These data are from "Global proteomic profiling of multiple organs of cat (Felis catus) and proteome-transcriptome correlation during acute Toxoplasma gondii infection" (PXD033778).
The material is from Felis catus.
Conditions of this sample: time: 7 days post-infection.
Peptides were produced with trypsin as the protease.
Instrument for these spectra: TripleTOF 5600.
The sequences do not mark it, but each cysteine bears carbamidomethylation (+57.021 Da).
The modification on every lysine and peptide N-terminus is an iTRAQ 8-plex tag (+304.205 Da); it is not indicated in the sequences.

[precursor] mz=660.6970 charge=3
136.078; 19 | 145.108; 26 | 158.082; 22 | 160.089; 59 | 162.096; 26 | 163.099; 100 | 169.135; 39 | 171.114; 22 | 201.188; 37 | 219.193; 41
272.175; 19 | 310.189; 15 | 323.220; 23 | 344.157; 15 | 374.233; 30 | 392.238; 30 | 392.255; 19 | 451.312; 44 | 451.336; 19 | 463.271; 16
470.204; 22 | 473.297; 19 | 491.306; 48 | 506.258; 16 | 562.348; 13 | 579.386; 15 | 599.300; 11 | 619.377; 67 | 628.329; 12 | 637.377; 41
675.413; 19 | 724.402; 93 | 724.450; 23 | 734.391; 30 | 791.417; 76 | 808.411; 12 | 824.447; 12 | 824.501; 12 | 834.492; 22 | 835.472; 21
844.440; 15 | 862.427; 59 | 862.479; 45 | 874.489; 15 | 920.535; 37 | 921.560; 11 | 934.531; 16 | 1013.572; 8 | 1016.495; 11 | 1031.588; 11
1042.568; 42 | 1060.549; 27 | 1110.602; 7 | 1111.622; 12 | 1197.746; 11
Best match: SVQDGAPTPVSGEK (confidence 99%)
Modifications: only the fixed ones
Formula: C71[13C]14H142N22[15N]2O29
Calculated monoisotopic mass: 1979.0785 Da
Bond coverage: 9 of 13
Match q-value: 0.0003
Neutral mass: 1979.069 Da
Order not fixed by the main ion series: A6-T8, P9-V10, G12-E13
Peak annotations: 451.312 y1, 637.377 y3, 724.402 y4, 920.535 y6, 392.238 b1, 491.306 b2, 619.377 b3, 734.391 b4, 791.417 b5, 1060.549 b8, 562.348 y2-18, 310.189 y3-18^2+, 473.297 b2-18, 844.440 b6-18, 1042.568 b8-18